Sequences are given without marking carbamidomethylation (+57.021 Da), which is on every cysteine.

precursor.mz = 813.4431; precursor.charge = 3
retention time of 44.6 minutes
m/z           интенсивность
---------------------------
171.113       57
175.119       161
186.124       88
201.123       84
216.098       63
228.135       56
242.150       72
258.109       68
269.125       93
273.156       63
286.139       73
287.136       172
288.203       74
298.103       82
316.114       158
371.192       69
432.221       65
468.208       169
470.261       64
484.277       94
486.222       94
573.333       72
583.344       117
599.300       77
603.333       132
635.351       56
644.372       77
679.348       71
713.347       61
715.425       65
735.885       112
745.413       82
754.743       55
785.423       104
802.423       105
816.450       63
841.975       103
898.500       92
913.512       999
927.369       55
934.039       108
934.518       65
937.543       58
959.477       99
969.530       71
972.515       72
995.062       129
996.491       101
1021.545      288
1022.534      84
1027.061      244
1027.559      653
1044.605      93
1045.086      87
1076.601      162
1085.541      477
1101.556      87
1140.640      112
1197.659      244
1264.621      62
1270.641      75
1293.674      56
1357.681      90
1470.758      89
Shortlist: not identified
Neutral mass: 2437.307 Da

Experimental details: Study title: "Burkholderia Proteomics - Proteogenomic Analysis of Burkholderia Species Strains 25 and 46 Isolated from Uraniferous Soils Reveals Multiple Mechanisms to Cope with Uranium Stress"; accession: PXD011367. The sample was taken from Burkholderia sp. H5.7(2011). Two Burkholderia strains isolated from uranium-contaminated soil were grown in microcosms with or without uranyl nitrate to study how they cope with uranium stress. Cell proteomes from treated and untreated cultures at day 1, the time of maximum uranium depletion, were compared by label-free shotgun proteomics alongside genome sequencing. Conditions of this sample: strain: SRS-46; genome: SAMN08567954; material: cells; treatment: untreated (no uranium); dose: 0 µM uranium; time: 1 day; medium: 4 M medium with 0.04% yeast extract. The proteins were cleaved with trypsin. The experiment used Q Exactive as its mass spectrometer.